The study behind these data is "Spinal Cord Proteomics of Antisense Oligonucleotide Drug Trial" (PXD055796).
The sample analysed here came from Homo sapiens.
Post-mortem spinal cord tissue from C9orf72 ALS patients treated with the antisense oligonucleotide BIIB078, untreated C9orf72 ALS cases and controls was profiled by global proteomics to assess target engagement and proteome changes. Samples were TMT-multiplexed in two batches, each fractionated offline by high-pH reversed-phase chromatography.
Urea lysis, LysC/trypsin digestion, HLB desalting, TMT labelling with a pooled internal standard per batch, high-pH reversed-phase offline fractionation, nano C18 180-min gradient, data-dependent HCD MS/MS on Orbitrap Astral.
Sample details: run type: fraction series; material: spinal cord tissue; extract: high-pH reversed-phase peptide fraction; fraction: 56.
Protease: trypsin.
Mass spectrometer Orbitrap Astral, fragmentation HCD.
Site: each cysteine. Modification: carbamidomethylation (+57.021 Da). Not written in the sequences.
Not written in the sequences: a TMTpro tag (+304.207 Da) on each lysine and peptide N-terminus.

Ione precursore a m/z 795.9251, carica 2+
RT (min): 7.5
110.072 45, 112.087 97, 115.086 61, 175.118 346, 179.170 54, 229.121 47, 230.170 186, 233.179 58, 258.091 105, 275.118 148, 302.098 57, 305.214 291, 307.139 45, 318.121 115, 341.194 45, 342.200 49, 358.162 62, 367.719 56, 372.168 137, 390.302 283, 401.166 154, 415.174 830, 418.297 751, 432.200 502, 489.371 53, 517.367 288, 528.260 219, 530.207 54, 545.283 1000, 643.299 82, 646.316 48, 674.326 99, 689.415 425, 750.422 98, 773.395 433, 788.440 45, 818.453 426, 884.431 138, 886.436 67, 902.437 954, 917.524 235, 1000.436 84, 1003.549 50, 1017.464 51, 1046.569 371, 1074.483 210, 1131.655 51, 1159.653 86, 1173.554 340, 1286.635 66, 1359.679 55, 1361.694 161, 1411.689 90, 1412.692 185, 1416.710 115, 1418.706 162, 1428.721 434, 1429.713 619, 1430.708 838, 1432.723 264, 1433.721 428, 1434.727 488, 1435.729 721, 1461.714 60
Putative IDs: {"LVGDEVELPCR": "99%"}
Share of listed intensity explained: 60%
Cleavages seen: 9 of 10
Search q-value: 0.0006
Protein match: Myelin-oligodendrocyte glycoprotein (MOG, Q16653)
Protein positions: 44-54
Organism: Homo sapiens
Measured neutral mass: 1589.836 Da
Cleavage: one end was not made by the enzyme
Explained peaks:
110.072 45 ?, 112.087 97 imm R-NH3, 115.086 61 ?, 175.118 346 y1, 179.170 54 ?, 229.121 47 ?, 230.170 186 ?, 233.179 58 ?, 258.091 105 internal-PC, 275.118 148 ?, 302.098 57 internal-GDE, 305.214 291 intact tag, 307.139 45 ?, 318.121 115 y2-NH3, 341.194 45 ?, 342.200 49 internal-VEL, 358.162 62 internal-EVE, 367.719 56 ?, 372.168 137 ?, 390.302 283 a1, 401.166 154 internal-VGDE, 415.174 830 y3-NH3, 418.297 751 b1, 432.200 502 y3, 489.371 53 a2, 517.367 288 b2, 528.260 219 y4-NH3, 530.207 54 ?, 545.283 1000 y4, 643.299 82 ?, 646.316 48 ?, 674.326 99 y5, 689.415 425 b4, 750.422 98 ?, 773.395 433 y6, 788.440 45 ?, 818.453 426 b5, 884.431 138 y7-H2O, 886.436 67 ?, 902.437 954 y7, 917.524 235 b6, 1000.436 84 y8-NH3, 1003.549 50 ?, 1017.464 51 y8, 1046.569 371 b7, 1074.483 210 y9, 1131.655 51 a8, 1159.653 86 b8, 1173.554 340 y10, 1286.635 66 ?, 1359.679 55 ?, 1361.694 161 ?, 1411.689 90 ?, 1412.692 185 ?, 1416.710 115 ?, 1418.706 162 ?, 1428.721 434 ?, 1429.713 619 ?, 1430.708 838 ?, 1432.723 264 ?, 1433.721 428 ?, 1434.727 488 ?, 1435.729 721 ?, 1461.714 60 ?